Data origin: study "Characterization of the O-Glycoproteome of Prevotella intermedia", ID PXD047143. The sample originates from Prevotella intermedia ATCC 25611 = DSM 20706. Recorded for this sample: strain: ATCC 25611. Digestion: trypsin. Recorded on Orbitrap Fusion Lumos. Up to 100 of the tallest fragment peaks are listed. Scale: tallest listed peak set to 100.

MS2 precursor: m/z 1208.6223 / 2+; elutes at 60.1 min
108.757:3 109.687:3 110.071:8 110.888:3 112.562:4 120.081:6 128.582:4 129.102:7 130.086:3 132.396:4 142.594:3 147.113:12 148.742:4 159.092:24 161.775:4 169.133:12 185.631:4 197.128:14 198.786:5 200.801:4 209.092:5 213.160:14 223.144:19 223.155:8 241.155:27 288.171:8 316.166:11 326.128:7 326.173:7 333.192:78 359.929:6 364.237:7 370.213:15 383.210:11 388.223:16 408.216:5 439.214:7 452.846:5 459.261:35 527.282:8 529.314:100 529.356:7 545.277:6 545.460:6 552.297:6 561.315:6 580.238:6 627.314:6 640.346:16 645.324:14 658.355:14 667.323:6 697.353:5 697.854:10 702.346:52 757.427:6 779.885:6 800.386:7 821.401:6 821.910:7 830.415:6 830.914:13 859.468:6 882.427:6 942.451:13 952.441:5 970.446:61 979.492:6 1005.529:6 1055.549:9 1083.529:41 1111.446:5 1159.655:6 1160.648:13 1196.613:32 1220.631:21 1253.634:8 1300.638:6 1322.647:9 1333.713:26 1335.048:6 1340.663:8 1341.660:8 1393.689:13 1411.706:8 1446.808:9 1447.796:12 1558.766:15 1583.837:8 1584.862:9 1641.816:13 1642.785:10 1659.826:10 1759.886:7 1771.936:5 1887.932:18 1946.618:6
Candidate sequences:
#1 (+26)-ITFAADGMHIIGSAFTVEPVWK (confidence 0.85)
Modified residues: an acetaldehyde adduct on the N-terminus | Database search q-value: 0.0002 | Stretches of unproven order: I1-T2, A5-D6, M8-H9, P19-V20
Marked peaks:
ion	m/z
y1	147.113
y2	333.192
y4	529.314
y5	658.355
y6	757.427
y11	1220.631
y12	1333.713
y13	1446.808
y16	1771.936
y18^2	979.492
b2	241.155
b3	388.223
b4	459.261
b6	645.324
b7	702.346
b9	970.446
b10	1083.529
b11	1196.613
b12	1253.634
b12^2	627.314
b13	1340.663
b14	1411.706
b15	1558.766
b15^2	779.885
b16	1659.826
b16^2	830.415
b18	1887.932
y1-H2O	129.102
y1-NH3	130.086
y2-NH3	316.166
y5-H2O	640.346
b2-H2O	223.144
b3-H2O	370.213
b9-H2O	952.441
b13-H2O	1322.647
b14-H2O	1393.689
b14-H2O^2	697.353
b16-H2O	1641.816
b16-H2O^2	821.401
a2	213.160
a9	942.451
internal PV-CO	169.133
internal PV	197.128
internal GMH	326.128
internal VEP	326.173
internal HII	364.237
internal PVW	383.210
internal GMHI	439.214
H immonium	110.071
F immonium	120.081
W immonium	159.092
b16-H2O^2 isotope	821.910
b13 isotope	1341.660